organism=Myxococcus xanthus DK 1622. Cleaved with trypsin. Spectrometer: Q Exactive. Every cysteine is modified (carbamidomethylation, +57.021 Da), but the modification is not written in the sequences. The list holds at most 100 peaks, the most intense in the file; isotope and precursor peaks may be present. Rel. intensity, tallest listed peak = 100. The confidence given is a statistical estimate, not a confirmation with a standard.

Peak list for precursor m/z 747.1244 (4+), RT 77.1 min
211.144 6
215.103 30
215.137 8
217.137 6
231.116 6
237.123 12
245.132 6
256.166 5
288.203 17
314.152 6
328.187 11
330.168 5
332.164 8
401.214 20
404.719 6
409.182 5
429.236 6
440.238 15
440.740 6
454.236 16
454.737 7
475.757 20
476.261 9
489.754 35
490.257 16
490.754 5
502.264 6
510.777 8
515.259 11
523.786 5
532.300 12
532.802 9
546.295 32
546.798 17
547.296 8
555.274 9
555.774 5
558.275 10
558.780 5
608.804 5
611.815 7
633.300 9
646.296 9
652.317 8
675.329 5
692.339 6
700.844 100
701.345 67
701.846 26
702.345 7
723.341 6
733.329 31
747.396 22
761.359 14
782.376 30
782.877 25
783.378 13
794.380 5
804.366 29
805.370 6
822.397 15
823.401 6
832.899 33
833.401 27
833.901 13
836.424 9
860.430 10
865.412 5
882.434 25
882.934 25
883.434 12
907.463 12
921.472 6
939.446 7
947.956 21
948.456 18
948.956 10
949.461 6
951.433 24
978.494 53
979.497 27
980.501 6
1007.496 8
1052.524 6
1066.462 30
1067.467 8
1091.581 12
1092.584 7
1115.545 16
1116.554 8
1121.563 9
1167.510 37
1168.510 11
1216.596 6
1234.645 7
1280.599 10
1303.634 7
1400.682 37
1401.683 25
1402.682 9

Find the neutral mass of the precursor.
Evaluating 4 × (m/z − 1.00728) gives 2984.468 Da.

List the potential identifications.
AEAHKDALAALMVTYPSTHGVFEEEIR
Probability correct: 0.99

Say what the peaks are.
| m/z | ion |
|---|---|
| 288.203 | y2 +IR |
| 546.295 | y4 +EE |
| 675.329 | y5 +E |
| 822.397 | y6 +F |
| 921.472 | y7 +V |
| 1115.545 | y9 +HG |
| 558.275 | y9^2 |
| 1216.596 | y10 +T |
| 608.804 | y10^2 |
| 1303.634 | y11 +S |
| 1400.682 | y12 +P |
| 700.844 | y12^2 |
| 782.376 | y13^2 +Y |
| 832.899 | y14^2 +T |
| 882.434 | y15^2 +V |
| 947.956 | y16^2 +M |
| 409.182 | b4 |
| 723.341 | b7 +KDA |
| 836.424 | b8 +L |
| 907.463 | b9 +A |
| 454.236 | b9^2 |
| 978.494 | b10 +A |
| 489.754 | b10^2 |
| 1091.581 | b11 +L |
| 611.815 | b12^2 +M |
| 692.339 | y12-NH3^2 |
| 939.446 | y16-NH3^2 |
| 217.137 | LM-CO internal |
| 231.116 | MV internal |
| 245.132 | LM internal |
| 256.166 | ALA internal |
| 314.152 | MVT-H2O internal |
| 332.164 | MVT internal |
| 454.737 | b9^2+i |
| 490.257 | b10^2+i |
| 547.296 | y4+i |
| 558.780 | y9^2+i |
| 701.345 | y12^2+i |
| 701.846 | y12^2+2i |
| 702.345 | y12^2+3i |
| 782.877 | y13^2+i |
| 783.378 | y13^2+2i |
| 823.401 | y6+i |
| 833.401 | y14^2+i |
| 833.901 | y14^2+2i |
| 882.934 | y15^2+i |
| 883.434 | y15^2+2i |
| 948.456 | y16^2+i |
| 948.956 | y16^2+2i |
| 949.461 | y16^2+3i |
| 979.497 | b10+i |
| 980.501 | b10+2i |
| 1092.584 | b11+i |
| 1116.554 | y9+i |
| 1401.683 | y12+i |
| 1402.682 | y12+2i |
Probable second peptide in the scan: DVLTDFASMNPER, charge 2, m/z 747.85; its peaks: b2 215.103, b3 328.187, y3 401.214, b4 429.236, y4 515.259, y5 646.296, y6 733.329, y7 804.366, y8 951.433, y9 1066.462, y10 1167.510, y11 1280.599